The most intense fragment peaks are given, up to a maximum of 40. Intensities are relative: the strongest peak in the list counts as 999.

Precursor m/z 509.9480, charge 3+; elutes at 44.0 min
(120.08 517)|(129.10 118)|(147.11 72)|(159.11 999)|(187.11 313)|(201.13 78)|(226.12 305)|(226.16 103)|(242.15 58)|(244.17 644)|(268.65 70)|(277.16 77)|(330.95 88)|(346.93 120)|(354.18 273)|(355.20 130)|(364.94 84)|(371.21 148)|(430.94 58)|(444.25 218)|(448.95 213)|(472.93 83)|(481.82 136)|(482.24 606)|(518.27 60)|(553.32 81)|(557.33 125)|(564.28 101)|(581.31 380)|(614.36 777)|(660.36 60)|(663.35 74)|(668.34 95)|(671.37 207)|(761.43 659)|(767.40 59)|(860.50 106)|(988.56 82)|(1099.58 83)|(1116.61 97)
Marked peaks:
147.11,y1
244.17,y2
444.25,y4
557.33,y5
614.36,y6
761.43,y7
860.50,y8
988.56,y9
1116.61,y10
671.37,y12++
187.11,b2
668.34,b6
767.40,b7
129.10,y1-H2O
226.16,y2-H2O
355.20,y3-H2O
1099.58,y10-NH3
159.11,a2
226.12,internal PQ
242.15,internal GLA
354.18,internal PQQ
482.24,internal PQQQ
581.31,internal PQQQV
120.08,immonium F
Call: SVPQQQVFGLAEPK (0.99)
PTMs: none
Elemental formula: C69H110N18O21
Precursor error: +8.4 ppm
Explained intensity: 82%
Bonds covered: 10 of 13
Observed mass: 1526.822 Da
Residues the ladder does not order: S1-V2, P3-Q4, A11-E12

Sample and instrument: The sample is from Homo sapiens. The fragments were produced by HCD.